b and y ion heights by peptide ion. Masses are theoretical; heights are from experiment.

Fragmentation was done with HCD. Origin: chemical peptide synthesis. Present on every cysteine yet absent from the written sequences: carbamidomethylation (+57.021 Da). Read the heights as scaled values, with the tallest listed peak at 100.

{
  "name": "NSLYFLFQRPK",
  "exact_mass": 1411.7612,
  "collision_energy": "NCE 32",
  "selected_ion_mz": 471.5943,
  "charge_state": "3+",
  "MZ": [147.113, 202.082, 244.166, 264.666, 315.166, 338.200, 394.742, 400.267, 468.277, 478.230, 528.325, 549.808, 606.350, 649.866, 675.394, 788.478, 935.546, 1098.609],
  "abundance": [18.99, 15.00, 12.00, 1.00, 10.00, 17.00, 25.00, 16.00, 52.00, 2.00, 54.00, 52.98, 10.00, 8.00, 100.00, 62.99, 34.01, 7.00],
  "ion": ["y(1)", "b(2)", "y(2)", "y(4)^2", "b(3)", "y(5)^2", "y(6)^2", "y(3)", "y(7)^2", "b(4)", "y(4)", "y(8)^2", "y(9)^2", "y(10)^2", "y(5)", "y(6)", "y(7)", "y(8)"]
}

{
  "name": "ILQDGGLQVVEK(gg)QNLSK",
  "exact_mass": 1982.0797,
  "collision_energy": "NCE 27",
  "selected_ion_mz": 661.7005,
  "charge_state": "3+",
  "MZ": [147.113, 227.175, 234.145, 347.229, 355.234, 461.272, 480.759, 530.293, 584.304, 589.330, 643.857, 700.399, 728.910, 757.420, 814.934, 825.446, 831.468, 878.963, 924.515, 935.505, 960.511, 1059.579, 1158.648, 1286.706],
  "abundance": [16.00, 60.01, 33.01, 8.00, 14.00, 15.00, 9.00, 18.01, 9.00, 20.00, 8.00, 12.00, 9.00, 27.00, 87.99, 15.00, 38.99, 100.00, 10.00, 47.00, 87.01, 96.00, 42.99, 24.00],
  "ion": ["y(1)", "b(2)", "y(2)", "y(3)", "b(3)", "y(4)", "y(7)^2", "y(8)^2", "b(6)", "y(5)", "y(10)^2", "y(11)^2", "y(12)^2", "y(13)^2", "y(14)^2", "b(8)", "y(6)", "y(15)^2", "b(9)", "y(16)^2", "y(7)", "y(8)", "y(9)", "y(10)"]
}

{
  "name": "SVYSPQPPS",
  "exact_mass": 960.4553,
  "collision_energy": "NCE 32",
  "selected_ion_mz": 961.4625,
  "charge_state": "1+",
  "MZ": [187.108, 203.103, 300.155, 350.171, 437.203, 525.267, 612.299, 662.314],
  "abundance": [3.00, 13.00, 100.00, 4.00, 6.00, 5.00, 3.00, 2.00],
  "ion": ["b(2)", "y(2)", "y(3)", "b(3)", "b(4)", "y(5)", "y(6)", "b(6)"]
}